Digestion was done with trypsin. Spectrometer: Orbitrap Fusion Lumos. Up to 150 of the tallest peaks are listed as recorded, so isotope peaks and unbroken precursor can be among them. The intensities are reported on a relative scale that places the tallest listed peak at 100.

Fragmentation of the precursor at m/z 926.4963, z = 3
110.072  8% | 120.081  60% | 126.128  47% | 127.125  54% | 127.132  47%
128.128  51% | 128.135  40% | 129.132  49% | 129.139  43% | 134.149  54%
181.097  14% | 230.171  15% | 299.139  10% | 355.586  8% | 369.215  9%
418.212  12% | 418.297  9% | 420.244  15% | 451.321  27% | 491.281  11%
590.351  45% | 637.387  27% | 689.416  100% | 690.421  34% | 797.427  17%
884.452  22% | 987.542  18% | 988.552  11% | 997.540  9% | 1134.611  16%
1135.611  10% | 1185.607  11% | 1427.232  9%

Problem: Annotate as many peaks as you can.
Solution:
451.321	y1
637.387	y3
797.427	y4
884.452	y5
997.540	y6
1185.607	y8
420.244	b1
491.281	b2
590.351	b3
689.416	b4
987.542	b8
1134.611	b9
299.139	internal PSGG
369.215	internal PTIG
120.081	F immonium
126.128	reporter ion
127.125	reporter ion
127.132	reporter ion
128.128	reporter ion
128.135	reporter ion
129.132	reporter ion
129.139	reporter ion
134.149	reporter ion
690.421	b4 M+1
988.552	b8 M+1
1135.611	b9 M+1

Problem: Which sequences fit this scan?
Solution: [+304.2071]-DAVVPSGGFFPTIGMLSC[+57.0215]GEK[+304.2071]
Confidence: confident, 99%

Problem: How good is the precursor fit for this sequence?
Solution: The expected m/z is 926.4881, making the error +8.8 ppm.

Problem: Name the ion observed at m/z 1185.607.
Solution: At m/z 1185.607: y8, corresponding to the last 8 residues (GMLSCGEK), charge 1+.

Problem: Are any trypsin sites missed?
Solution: None were missed.